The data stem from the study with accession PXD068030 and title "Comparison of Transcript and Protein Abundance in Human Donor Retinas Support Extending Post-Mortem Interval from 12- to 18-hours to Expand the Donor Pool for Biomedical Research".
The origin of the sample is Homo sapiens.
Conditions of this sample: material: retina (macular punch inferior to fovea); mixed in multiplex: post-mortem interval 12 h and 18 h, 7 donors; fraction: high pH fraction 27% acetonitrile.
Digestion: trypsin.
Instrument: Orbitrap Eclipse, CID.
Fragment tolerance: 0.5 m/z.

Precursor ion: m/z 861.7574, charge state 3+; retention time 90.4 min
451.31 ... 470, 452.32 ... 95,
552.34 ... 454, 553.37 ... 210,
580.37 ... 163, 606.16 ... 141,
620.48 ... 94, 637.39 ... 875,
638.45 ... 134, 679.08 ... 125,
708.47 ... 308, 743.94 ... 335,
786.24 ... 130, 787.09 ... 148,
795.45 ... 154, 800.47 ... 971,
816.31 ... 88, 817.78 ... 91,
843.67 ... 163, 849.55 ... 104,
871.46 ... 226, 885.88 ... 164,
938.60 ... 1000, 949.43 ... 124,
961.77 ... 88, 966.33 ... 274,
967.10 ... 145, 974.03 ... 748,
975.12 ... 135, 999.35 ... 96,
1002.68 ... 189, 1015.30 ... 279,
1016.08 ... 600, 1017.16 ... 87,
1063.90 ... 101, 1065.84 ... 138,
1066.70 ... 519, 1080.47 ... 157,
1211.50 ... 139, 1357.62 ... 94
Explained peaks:
y_1 +K[TMTpro] 451.31
y_2 +E 580.37
y_3 +G 637.39
y_4 +A 708.47
y_5 +Y 871.46
y_11++ 817.78
b_7 949.43
b_8 +M 1080.47
b_9 +M 1211.50
b_9++ 606.16
b_11++ +C[Carbamidomethyl]D 743.94
b_12++ +I 800.47
b_14++ +IY 938.60
b_15++ +A 974.03
b_16++ +G 1002.68
b_17++ +E 1066.70
y_1 isotope 452.32
y_3 isotope 638.45
Ranking:
1. [TMTpro]-GGGC[Carbamidomethyl]ELAMMC[Carbamidomethyl]DIIYAGEK[TMTpro] (prob. 0.99)
Chemical formula: C97[13C]14H181N23[15N]4O34S4 | Calculated mass: 2582.2498 Da | Error: +0.2 ppm | Share of listed intensity explained: 63% | Bond coverage: 10 of 17 | Precursor neutral mass: 2582.250 Da | Termini: one end was not made by the enzyme | Order not fixed by the main ion series: G1-A7, C10-D11